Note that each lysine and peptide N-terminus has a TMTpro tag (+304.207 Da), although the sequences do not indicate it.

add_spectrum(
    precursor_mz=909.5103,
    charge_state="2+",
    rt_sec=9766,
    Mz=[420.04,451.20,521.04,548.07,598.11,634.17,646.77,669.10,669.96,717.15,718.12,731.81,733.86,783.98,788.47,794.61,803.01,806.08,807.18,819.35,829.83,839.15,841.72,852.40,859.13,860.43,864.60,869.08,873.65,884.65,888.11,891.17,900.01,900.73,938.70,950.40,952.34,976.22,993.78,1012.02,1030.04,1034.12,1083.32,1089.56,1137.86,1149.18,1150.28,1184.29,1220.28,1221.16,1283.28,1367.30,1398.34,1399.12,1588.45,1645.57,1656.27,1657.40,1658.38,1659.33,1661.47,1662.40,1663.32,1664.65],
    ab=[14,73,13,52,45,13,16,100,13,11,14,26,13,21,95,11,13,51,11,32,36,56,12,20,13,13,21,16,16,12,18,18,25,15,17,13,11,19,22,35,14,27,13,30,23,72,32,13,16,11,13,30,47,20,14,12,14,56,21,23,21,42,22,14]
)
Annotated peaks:
451.20 → y1 +K
598.11 → y2 +F
669.10 → y3 +A
783.98 → y4 +D
1083.32 → y7 +AVE
1184.29 → y8 +T
1398.34 → y10 +TL
420.04 → b1 +D
521.04 → b2 +T
634.17 → b3 +L
806.08 → b5 +TA
1034.12 → b7 +VE
1149.18 → b8 +D
1220.28 → b9 +A
1367.30 → b10 +F
717.15 → b4-H2O
900.01 → precursor-H2O(2+)
669.96 → y3 13C
807.18 → b5 13C
1150.28 → b8 13C
1221.16 → b9 13C
ID: DTLTAVEDAFK, probability 99%
Molecular formula: C69[13C]14H134N14[15N]4O26
Error: -0.4 ppm
Bond coverage: 9 of 10
Neutral mass: 1817.006 Da
Order not shown by the fragments: V6-E7

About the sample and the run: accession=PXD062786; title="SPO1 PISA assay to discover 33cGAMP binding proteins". In terms of species, the sample is from Bacillus phage SPO1. Recorded for this sample: material: phage-infected cell lysate; extract: soluble protein after heat treatment (PISA); multiplexed conditions: buffer control, 3′3′-cGAMP 200 µM, 3′3′-cGG 200 µM; heat gradient 48–58 °C. Digestion enzyme: trypsin. MS2 spectra: CID, acquired on Orbitrap Eclipse. MS2 resolution: low (0.5 m/z tolerance).